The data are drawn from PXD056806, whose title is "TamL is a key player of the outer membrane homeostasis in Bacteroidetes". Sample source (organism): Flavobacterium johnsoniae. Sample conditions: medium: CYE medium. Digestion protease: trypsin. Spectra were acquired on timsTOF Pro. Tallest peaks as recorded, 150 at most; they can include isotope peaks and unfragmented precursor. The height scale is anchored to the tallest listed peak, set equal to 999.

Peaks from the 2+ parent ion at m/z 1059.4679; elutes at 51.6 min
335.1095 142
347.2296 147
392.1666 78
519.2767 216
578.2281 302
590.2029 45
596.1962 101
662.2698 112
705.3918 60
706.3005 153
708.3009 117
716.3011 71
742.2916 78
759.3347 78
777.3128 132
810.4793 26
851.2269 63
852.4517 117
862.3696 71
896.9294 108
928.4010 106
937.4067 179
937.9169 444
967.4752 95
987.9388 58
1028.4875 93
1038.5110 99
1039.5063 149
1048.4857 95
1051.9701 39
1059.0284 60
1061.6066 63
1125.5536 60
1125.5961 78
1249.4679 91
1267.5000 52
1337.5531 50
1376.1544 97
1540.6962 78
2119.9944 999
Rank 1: MIM[Oxidation]GEQATDSGEFSVGDTVK (prob. 0.90); M[Oxidation]IMGEQATDSGEFSVGDTVK (prob. 0.10)
The peaks do not settle the modification site.
PTMs: oxidation on M3
Chemical formula: C87H140N22O35S2
Calculated mass: 2116.9293 Da
Share of listed intensity explained: 35%
Cleavages seen: 11 of 19
Protein match: Energy-dependent translational throttle protein EttA (ettA, A0A1M5SNN9)
Location: 377-396
Precursor neutral mass: 2116.921 Da
Residues the ladder does not order: M1-I2, G4-E5, T8-D9, G11-E12, S14-V15, G16-D17, T18-K20
Assigned peaks under the best match:
m/z 578.2281: b5
m/z 519.2767: y5
m/z 937.4067: y18++
m/z 706.3005: b6
m/z 347.2296: y3
m/z 777.3128: b7
m/z 852.4517: y8
m/z 928.4010: y18-H2O++
m/z 1038.5110: y10
m/z 1249.4679: b12-NH3
m/z 392.1666: b3
m/z 1540.6962: y15
m/z 705.3918: y7
m/z 1125.5536: y11